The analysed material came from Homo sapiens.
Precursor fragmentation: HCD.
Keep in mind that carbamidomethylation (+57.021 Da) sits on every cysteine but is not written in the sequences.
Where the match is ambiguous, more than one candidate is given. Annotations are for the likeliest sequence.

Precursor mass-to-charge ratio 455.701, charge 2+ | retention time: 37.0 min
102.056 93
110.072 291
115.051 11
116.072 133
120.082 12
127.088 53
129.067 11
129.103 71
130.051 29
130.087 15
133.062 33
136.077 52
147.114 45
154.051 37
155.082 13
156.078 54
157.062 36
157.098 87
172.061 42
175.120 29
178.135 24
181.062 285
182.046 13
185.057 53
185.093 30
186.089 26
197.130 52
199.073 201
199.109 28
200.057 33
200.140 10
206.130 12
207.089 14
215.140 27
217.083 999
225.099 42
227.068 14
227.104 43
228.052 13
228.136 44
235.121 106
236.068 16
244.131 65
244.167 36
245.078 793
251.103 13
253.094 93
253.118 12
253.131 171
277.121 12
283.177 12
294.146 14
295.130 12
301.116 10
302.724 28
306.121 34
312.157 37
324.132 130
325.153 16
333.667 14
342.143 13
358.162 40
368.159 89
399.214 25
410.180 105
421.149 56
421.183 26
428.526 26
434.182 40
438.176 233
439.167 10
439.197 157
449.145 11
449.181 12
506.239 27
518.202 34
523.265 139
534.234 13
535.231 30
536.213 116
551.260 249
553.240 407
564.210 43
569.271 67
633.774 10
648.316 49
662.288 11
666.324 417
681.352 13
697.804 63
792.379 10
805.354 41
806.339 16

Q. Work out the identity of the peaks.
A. 217.083 a2, 245.078 b2, 666.324 y6, 553.240 y5, 110.072 imm. H, 438.176 internal-NADH, 253.131 y2, 439.197 y4, 116.072 y1, 324.132 internal-ADH, 536.213 y5-NH3, 235.121 y2-H2O, 102.056 imm. E, 253.094 internal-DH, 368.159 y3, 648.316 y6-H2O, 228.136 internal-LN, 225.099 internal-DH-CO, 358.162 b3, 535.231 y5-H2O, 186.089 internal-NA, 421.183 y4-H2O, 325.153 y6-NH3²⁺, 333.667 y6²⁺, 227.068 b2-H2O, 277.121 y5²⁺, 301.116 internal-NAD, 200.140 internal-LN-CO

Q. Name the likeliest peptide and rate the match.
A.
#1 DELNADHP, probability 99%

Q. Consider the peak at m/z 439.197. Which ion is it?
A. For m/z 439.197, the assignment is y4: the last 4 residues (ADHP), charge 1+.

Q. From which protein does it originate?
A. Serpin B5 (SERPINB5, P36952), residues 346 to 353.

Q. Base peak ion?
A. The peak at m/z 217.083 is a2: the first 2 residues (DE), charge 1+, minus CO.

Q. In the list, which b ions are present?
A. b2 and b3.